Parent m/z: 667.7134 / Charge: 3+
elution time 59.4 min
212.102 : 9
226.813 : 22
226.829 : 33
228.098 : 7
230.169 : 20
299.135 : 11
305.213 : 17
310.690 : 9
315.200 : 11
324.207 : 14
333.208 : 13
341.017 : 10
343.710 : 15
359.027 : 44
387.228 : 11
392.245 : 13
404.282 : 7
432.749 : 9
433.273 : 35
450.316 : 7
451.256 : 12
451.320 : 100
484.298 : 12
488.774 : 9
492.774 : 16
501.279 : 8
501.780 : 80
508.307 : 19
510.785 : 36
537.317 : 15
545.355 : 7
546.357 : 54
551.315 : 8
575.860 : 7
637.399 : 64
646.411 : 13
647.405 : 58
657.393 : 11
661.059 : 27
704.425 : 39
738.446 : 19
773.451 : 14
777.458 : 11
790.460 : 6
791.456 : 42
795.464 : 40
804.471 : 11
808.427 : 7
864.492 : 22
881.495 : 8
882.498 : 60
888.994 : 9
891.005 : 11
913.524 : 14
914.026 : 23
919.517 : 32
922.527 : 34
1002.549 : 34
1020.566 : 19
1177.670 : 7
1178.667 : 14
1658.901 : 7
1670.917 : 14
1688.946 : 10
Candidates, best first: {"(tmtpro)-QITGSQTVSGTWK(tmtpro)": "99%"}
PTMs: a TMTpro tag on the N-terminus and a TMTpro tag on K13
Calculated mass: 2000.1188 Da
Precursor error: -0.2 ppm
Intensity explained: 49%
Backbone bonds with an ion: 12 of 12
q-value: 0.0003
Precursor neutral mass: 2000.118 Da
Annotated peaks: 305.213 [intact tag], 310.690 [y2-NH3 2+], 432.749 [y5-H2O 2+], 433.273 [b1], 451.320 [y1], 546.357 [b2], 637.399 [y2], 647.405 [b3], 704.425 [b4], 738.446 [y3], 773.451 [b5-H2O], 777.458 [y4-H2O], 791.456 [b5], 795.464 [y4], 864.492 [y5-H2O], 882.498 [y5], 919.517 [b6], 1002.549 [b7-H2O], 1020.566 [b7]

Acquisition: The peptides come from proteins digested with trypsin. Recorded on Orbitrap Fusion Lumos.